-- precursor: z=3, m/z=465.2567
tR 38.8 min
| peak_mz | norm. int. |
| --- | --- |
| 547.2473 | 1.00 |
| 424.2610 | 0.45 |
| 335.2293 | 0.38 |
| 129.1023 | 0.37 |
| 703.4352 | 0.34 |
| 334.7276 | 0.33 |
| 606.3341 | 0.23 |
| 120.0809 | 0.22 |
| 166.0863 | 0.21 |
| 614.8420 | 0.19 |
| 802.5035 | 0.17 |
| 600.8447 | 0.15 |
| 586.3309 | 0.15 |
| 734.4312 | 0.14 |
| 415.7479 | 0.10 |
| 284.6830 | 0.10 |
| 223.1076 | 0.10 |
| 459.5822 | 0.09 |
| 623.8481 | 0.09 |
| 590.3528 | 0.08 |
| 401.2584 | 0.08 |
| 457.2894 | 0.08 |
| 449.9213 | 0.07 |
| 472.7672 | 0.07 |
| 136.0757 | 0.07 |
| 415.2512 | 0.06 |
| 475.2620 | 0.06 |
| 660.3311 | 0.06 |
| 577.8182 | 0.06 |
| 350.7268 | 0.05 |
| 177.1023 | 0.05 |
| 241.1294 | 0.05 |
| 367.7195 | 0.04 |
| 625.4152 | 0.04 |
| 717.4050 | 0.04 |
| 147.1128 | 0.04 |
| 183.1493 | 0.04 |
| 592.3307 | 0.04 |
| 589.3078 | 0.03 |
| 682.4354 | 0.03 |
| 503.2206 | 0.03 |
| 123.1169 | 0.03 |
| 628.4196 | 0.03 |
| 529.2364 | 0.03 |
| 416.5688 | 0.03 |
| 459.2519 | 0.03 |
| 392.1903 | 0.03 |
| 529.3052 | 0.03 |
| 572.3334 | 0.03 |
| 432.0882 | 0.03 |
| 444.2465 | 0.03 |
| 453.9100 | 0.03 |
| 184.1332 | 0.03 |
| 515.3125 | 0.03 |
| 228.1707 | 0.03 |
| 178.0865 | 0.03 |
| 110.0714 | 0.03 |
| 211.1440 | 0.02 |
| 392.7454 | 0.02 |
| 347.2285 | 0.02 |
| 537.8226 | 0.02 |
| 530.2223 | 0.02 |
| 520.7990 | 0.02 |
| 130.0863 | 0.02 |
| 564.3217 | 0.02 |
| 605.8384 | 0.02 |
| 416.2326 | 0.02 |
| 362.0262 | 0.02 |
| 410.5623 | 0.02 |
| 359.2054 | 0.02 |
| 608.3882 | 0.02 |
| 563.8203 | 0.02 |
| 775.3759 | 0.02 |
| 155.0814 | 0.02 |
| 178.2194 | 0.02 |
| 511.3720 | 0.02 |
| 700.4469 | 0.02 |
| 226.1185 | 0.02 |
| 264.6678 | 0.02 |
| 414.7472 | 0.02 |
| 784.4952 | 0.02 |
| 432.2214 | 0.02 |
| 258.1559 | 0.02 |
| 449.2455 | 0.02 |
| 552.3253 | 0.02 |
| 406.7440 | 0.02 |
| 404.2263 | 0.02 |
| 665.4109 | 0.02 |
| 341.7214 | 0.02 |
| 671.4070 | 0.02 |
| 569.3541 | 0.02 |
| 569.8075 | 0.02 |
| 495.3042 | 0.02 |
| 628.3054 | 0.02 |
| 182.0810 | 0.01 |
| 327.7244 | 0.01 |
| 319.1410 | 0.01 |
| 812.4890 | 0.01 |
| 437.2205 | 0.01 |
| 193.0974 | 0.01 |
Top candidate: TRSSDLKRINGF
Match probability: 0.99
Could also be: none close
Formula: C59H100N20O19
Calculated mass: 1392.7474 Da
Share of listed intensity explained: 49%
Cleavages seen: 9 of 11
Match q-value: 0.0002
Residues the ladder does not order: T1-R2
Peak labels:
120.0809 imm(F)
166.0863 y1
223.1076 y2
241.1294 b2-NH3
258.1559 b2
319.1410 y3-H2O
359.2054 y6-NH3^2
367.7195 y6^2
404.2263 a4
415.7479 y7-NH3^2
424.2610 y7^2
432.2214 b4
444.2465 internal-SDLK
459.2519 p-H2O^3
459.5822 p-NH3^3
472.7672 b8^2
511.3720 internal-LKRI
520.7990 b9-NH3^2
529.2364 b5-H2O
529.3052 b9^2
530.2223 b5-NH3
547.2473 b5
577.8182 b10-NH3^2
586.3309 b10^2
589.3078 y5-NH3
605.8384 b11-H2O^2
606.3341 y5
614.8420 b11^2
660.3311 b6
717.4050 y6-NH3
734.4312 y6

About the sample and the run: Sample organism: Homo sapiens. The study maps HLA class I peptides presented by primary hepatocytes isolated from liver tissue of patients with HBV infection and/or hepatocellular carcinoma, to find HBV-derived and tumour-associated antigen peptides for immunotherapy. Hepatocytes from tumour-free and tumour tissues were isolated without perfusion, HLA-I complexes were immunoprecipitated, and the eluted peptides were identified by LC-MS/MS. Conditions of this sample: extract: HLA-I bound peptides (immunoprecipitation). The spectra come from peptides that were not subjected to protease digestion. Run on Orbitrap Fusion Lumos, fragmented with HCD.